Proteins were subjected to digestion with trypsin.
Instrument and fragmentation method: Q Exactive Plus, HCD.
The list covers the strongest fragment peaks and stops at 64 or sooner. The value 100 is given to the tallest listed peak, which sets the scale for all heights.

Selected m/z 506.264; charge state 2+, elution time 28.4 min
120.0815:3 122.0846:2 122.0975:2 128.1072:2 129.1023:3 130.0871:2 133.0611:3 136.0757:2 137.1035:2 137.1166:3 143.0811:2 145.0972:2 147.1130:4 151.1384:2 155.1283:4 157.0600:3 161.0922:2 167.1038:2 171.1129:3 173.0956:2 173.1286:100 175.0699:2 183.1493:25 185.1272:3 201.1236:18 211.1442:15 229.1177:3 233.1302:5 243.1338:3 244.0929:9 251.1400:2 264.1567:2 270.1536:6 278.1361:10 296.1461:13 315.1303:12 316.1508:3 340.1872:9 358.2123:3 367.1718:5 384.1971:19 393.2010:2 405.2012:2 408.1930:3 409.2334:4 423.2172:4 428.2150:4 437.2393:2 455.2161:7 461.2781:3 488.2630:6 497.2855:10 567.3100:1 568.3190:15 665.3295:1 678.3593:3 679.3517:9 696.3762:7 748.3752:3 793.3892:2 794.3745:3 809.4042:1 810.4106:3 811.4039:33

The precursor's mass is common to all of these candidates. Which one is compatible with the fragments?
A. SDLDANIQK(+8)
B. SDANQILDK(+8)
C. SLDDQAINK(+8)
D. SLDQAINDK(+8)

D, that is, SLDQAINDK(+8). Per candidate, the matched b and y ions number 3 for A, 2 for B, 5 for C and 9 for D.

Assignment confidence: high, 99%
Marked peaks: a2 (173.1286) | y7 (811.4039) | y3 (384.1971) | b2 (201.1236) | y5 (568.3190) | internal DQA (315.1303) | y4 (497.2855) | internal DQ (244.0929) | y6-NH3 (679.3517) | y6 (696.3762) | y2 (270.1536) | y3-NH3 (367.1718) | y1 (155.1283) | internal LDQA (428.2150) | b3 (316.1508) | y7-NH3 (794.3745) | y1-H2O (137.1166) | internal AI (185.1272) | internal LD (229.1177) | y7-H2O (793.3892)